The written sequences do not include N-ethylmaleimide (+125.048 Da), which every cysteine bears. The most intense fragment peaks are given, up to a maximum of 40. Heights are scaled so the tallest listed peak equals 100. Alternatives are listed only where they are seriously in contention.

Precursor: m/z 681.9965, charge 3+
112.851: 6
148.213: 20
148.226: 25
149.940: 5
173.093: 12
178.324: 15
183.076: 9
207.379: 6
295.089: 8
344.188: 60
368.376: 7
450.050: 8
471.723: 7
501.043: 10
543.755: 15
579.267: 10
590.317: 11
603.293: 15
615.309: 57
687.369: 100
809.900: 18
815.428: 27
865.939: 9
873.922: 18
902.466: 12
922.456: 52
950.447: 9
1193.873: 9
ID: EAPQMRPSASSSGAPPTTSGK
Confidence: 90%
Other contenders: none found
Error: -0.7 ppm | Bonds covered: 7 of 20 | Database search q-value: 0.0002 | Residues the ladder does not order: E1-A2, M5-S11, G13-A14, P16-K21
Explained peaks:
590.317: y6
687.369: y7
344.188: y7++
815.428: y9
902.466: y10
809.900: y17++
873.922: y18++
922.456: y19++
615.309: y19+++
183.076: b2-H2O
950.447: b9-H2O
173.093: a2

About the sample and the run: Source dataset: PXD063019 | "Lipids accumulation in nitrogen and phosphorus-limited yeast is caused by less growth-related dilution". The study's record names Yarrowia lipolytica and Rhodotorula toruloides. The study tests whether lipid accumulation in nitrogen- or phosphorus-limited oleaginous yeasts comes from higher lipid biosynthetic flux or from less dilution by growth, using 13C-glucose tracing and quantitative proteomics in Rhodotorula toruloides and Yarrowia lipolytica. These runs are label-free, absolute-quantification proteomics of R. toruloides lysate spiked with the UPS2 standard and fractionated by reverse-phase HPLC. The sample: strain: IFO0880; material: cells; method: label-free data-dependent acquisition, Orbitrap Fusion Lumos. Proteolysis was carried out with trypsin. Tandem mass spectra were obtained by HCD.